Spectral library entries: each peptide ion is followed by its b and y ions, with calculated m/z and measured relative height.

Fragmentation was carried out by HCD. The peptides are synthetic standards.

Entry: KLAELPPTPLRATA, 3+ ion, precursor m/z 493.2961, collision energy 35
191.103 1 y2
242.186 6 b2
278.179 1 b5²⁺
313.223 2 b3
314.692 34 y6²⁺
326.705 11 b6²⁺
365.216 1 y7²⁺
375.231 1 b7²⁺
413.743 2 y8²⁺
418.241 6 y4
425.755 3 b8²⁺
442.266 12 b4
462.269 16 y9²⁺
531.325 12 y5
555.350 90 b5
628.378 100 y6
652.403 17 b6
729.425 9 y7
826.478 19 y8
850.503 2 b8

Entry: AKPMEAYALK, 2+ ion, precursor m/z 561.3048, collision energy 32
147.113 11 y1
200.139 33 b2
260.197 5 y2
331.234 7 y3
461.739 83 y8²⁺
494.297 8 y4
525.786 6 y9²⁺
565.334 10 y5
694.377 21 y6
825.417 20 y7
862.413 1 b8
922.470 100 y8

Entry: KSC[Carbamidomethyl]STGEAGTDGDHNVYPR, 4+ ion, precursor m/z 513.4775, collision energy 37
175.119 31 y1
216.134 6 b2
272.172 76 y2
376.165 13 b3
393.206 49 y6²⁺
435.235 83 y3
479.230 50 y8²⁺
534.303 48 y4
536.744 45 y9²⁺
564.245 20 b5
576.235 9 b12²⁺
587.268 23 y10²⁺
615.779 72 y11²⁺
621.266 41 b6
648.346 100 y5
651.297 36 y12²⁺
750.309 60 b7
785.405 58 y6
900.432 13 y7
957.454 28 y8
1072.481 17 y9

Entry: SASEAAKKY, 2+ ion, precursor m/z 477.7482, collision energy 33
159.076 100 b2
182.081 30 y1
246.108 22 b3
290.676 5 y5²⁺
310.176 40 y2
355.198 8 y6²⁺
398.714 83 y7²⁺
434.232 28 y8²⁺
438.271 30 y3
446.188 8 b5
509.308 27 y4
580.345 61 y5
709.388 33 y6
773.415 9 b8
796.420 90 y7

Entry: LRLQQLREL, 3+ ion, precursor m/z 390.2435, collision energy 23
132.102 11 y1
192.142 2 b3²⁺
256.171 21 b4²⁺
265.668 4 y4²⁺
270.192 44 b2
320.200 11 b5²⁺
329.698 2 y5²⁺
383.277 21 b3
417.246 73 y3
450.269 2 y7²⁺
454.793 7 b7²⁺
511.335 39 b4
519.314 26 b8²⁺
528.320 30 y8²⁺
530.330 100 y4
639.394 25 b5
658.388 56 y5
786.447 2 y6

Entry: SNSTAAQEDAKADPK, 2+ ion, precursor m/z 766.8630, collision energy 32
147.113 6 y1
202.082 14 b2
244.166 100 y2
289.114 5 b3
359.193 2 y3
430.230 4 y4
461.199 3 b5
532.236 2 b6
558.325 2 y5
572.286 2 y11²⁺
622.810 3 y12²⁺
629.362 5 y6
666.326 5 y13²⁺
744.389 6 y7
873.431 12 y8
1001.490 16 y9
1072.527 19 y10
1143.564 14 y11
1174.533 3 b12
1244.612 4 y12
1289.560 48 b13
1331.644 4 y13

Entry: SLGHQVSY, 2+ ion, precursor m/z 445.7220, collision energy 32
182.081 100 y1
201.123 9 b2
262.135 2 b5²⁺
269.113 35 y2
311.669 1 b6²⁺
355.185 1 b7²⁺
395.204 18 b4
496.240 2 y4
523.262 41 b5
622.331 23 b6
633.299 1 y5
690.321 6 y6
709.363 8 b7

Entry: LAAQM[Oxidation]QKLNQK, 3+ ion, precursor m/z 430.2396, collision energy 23
185.128 15 b2
389.214 1 y3
453.247 2 y7²⁺
517.277 5 y8²⁺
552.795 100 y9²⁺
588.314 80 y10²⁺

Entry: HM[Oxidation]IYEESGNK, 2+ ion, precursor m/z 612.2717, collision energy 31
147.113 28 y1
261.156 10 y2
285.102 55 b2
318.177 19 y3
398.186 14 b3
405.209 37 y4
534.252 19 y5
561.249 21 b4
663.294 19 y6
690.292 20 b5
819.334 18 b6
826.358 54 y7
939.442 100 y8
963.388 12 b8
1077.431 13 b9
1086.477 29 y9

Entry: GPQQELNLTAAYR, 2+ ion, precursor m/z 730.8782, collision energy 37
155.081 40 b2
175.119 32 y1
283.140 28 b3
338.182 13 y2
409.219 18 y3
411.199 11 b4
480.257 28 y4
540.241 3 b5
581.304 52 y5
694.388 42 y6
808.431 80 y7
921.515 100 y8
1050.558 87 y9
1178.616 83 y10
1306.675 30 y11

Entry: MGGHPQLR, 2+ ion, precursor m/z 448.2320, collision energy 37
175.119 21 y1
189.069 3 b2
246.091 2 b3
257.161 3 y4²⁺
288.203 4 y2
325.690 6 y5²⁺
382.712 6 y7²⁺
383.150 5 b4
416.262 5 y3
513.314 100 y4
650.373 3 y5
707.395 4 y6
764.416 16 y7

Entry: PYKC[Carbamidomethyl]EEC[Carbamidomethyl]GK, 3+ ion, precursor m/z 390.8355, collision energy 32
147.113 45 y1
204.134 21 y2
261.123 19 b2
364.165 73 y3
455.691 36 y7²⁺
493.208 21 y4
537.223 30 y8²⁺
622.250 15 y5
782.281 100 y6

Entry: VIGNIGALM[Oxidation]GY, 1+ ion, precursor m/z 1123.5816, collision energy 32
182.081 3 y1
213.160 40 b2
239.103 5 y2
270.181 13 b3
384.224 61 b4
386.138 100 y3
497.308 29 b5
499.222 36 y4
554.330 8 b6
570.259 6 y5
625.367 28 b7
627.281 14 y6
738.451 10 b8
740.365 16 y7
885.486 4 b9
1024.513 3 y10

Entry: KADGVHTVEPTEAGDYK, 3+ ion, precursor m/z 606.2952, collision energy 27
147.113 11 y1
200.139 3 b2
304.661 19 b6²⁺
310.176 64 y2
315.166 6 b3
355.185 50 b7²⁺
404.719 28 b8²⁺
440.706 61 y8²⁺
469.241 100 b9²⁺
471.256 8 b5
482.225 11 y4
505.227 6 y9²⁺
517.767 8 b10²⁺
553.262 19 y5
568.291 6 b11²⁺
608.315 22 b6
632.812 11 b12²⁺
668.331 6 b13²⁺
673.815 8 y12²⁺
682.304 14 y6
709.363 8 b7
751.860 8 y14²⁺
754.355 28 b15²⁺
783.352 14 y7
808.431 11 b8
809.373 22 y15²⁺
835.886 17 b16²⁺
844.892 33 y16²⁺
880.405 100 y8
937.474 25 b9
1009.447 39 y9
1108.516 14 y10
1209.563 6 y11